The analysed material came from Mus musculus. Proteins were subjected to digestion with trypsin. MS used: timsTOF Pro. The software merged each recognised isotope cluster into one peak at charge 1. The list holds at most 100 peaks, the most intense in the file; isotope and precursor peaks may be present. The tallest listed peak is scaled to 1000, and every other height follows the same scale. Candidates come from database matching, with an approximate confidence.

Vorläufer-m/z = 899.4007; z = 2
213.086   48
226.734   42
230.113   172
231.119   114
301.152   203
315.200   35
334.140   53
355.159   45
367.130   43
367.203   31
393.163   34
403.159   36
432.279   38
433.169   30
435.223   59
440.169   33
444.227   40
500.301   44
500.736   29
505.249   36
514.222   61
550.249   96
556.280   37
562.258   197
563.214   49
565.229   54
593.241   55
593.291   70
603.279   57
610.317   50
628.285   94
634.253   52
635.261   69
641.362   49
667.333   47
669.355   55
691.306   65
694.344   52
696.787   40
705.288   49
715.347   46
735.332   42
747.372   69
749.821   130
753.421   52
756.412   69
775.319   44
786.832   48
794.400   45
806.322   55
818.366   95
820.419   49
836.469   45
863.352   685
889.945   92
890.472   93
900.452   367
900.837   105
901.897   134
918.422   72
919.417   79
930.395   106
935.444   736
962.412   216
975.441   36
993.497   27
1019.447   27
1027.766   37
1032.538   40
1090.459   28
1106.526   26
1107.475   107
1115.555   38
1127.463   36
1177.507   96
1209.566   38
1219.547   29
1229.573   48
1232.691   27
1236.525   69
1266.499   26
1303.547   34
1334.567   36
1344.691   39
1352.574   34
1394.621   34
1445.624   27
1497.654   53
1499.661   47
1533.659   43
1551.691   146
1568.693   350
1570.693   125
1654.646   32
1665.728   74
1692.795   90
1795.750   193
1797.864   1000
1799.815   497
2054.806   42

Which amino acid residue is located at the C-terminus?
N (asparagine).

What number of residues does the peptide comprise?
It contains 17 residues.

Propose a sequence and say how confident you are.
YGK[hydroxyisobutyryl]DATNVGDEGGFAPN
Reliability: 90%

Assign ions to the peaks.
213.086 y2-NH3, 230.113 y2, 301.152 y3, 435.223 b3, 505.249 y5, 550.249 b4, 562.258 y6, 603.279 b5-H2O, 691.306 y7, 806.322 y8, 818.366 b7-H2O, 863.352 y9, 918.422 b8-NH3, 935.444 b8, 962.412 y10, 975.441 b9-NH3, 1090.459 b10-NH3, 1107.475 b10, 1177.507 y12, 1236.525 b11, 1497.654 b14, 1568.693 b15, 1665.728 b16

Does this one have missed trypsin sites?
No missed cleavages.

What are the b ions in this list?
b3, b4, b8, b10, b11, b14, b15 and b16.

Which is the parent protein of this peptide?
Gamma-enolase (Eno2, P17183), residues 200 to 216 (shared; other genes: 2).